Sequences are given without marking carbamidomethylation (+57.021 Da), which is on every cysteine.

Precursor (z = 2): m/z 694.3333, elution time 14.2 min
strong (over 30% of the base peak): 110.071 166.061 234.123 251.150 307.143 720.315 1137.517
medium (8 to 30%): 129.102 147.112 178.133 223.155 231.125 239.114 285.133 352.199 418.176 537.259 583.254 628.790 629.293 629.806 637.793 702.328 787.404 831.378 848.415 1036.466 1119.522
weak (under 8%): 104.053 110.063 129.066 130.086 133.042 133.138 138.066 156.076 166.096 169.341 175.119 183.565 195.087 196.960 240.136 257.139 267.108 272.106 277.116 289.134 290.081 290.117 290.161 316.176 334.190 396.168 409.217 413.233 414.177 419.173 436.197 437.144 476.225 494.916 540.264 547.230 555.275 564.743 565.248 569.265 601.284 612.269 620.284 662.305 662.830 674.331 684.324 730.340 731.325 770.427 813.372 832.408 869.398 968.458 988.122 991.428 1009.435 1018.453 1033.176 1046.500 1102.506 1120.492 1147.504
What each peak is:
b2 251.15
Imm-H 110.07
y2 307.14
y5 720.32
y9 1137.52
y1-H2O 129.10
a2 223.16
internal HT 239.11
y10-H2O(2+)+i 629.29
y10-H2O(2+) 628.79
y4 583.25
y8 1036.47
y6-NH3 831.38
internal HF 285.13
y3-H2O 418.18
y1 147.11
b3 352.20
y10(2+) 637.79
y9-H2O 1119.52
y6 848.42
b7-H2O 787.40
internal HFE-H2O 396.17
Imm-C(cam) 133.04
y2-NH3 290.12
b5 540.26
y2-H2O 289.13
y1-NH3 130.09
y9(2+) 569.27
internal HFE 414.18
y4-H2O 565.25
y9-NH3 1120.49
internal HF-CO 257.14
internal EC 290.08
y8-H2O 1018.45
internal FE 277.12
b4 409.22
b3-H2O 334.19
b10-H2O(2+) 612.27
Imm-M 104.05
Peptide: IHTGMKHFECK (99%)
PTMs: only the fixed ones

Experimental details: Sample details: run type: standard. Ion dissociation was performed by HCD. These are synthetic peptides, not a digest.